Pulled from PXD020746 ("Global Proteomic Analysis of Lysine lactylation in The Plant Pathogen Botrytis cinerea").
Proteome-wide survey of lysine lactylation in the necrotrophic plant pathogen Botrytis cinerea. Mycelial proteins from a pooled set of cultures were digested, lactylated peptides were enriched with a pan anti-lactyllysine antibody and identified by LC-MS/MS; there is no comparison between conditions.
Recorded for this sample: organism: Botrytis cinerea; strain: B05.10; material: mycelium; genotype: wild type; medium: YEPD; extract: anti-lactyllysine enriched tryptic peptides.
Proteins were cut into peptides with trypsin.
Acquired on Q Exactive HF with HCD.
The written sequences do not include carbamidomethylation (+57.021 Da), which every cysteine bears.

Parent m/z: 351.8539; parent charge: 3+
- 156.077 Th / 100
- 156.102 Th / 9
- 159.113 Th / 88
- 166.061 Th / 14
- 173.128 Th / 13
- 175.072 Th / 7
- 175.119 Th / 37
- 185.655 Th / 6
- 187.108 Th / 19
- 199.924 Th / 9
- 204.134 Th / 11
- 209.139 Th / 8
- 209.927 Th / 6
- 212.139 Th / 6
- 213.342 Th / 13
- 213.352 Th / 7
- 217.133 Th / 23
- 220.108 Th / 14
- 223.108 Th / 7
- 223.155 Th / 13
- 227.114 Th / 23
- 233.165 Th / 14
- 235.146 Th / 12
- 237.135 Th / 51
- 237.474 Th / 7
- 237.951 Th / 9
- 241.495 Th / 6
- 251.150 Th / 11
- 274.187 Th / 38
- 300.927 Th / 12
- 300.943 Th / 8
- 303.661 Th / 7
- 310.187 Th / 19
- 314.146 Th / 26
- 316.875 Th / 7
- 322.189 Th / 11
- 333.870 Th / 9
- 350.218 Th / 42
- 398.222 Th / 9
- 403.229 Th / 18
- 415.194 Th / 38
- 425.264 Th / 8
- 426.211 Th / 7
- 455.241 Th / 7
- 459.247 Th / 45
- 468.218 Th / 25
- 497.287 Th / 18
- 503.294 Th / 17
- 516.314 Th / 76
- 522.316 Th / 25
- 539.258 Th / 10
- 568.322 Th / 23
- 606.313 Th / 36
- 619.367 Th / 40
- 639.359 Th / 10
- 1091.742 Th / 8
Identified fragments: 156.077 (y1 +H), 227.114 (y2 +A), 314.146 (y3 +S), 415.194 (y4 +T), 237.135 (b2 +VH), 350.218 (b3 +I), 497.287 (b4 +F), 568.322 (b5 +A), 639.359 (b6 +A), 468.218 (y5-H2O), 539.258 (y6-H2O), 209.139 (a2)
Sequence: VHIFAATSAH
ID confidence: 99%
Not ruled out: none close
Formula: C48H72N14O13 | Monoisotopic mass: 1052.5403 Da | Precursor error: -0.4 ppm | Intensity explained: 33% | Bond coverage: 8 of 9 | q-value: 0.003 | Peptide ends: one end was not made by the enzyme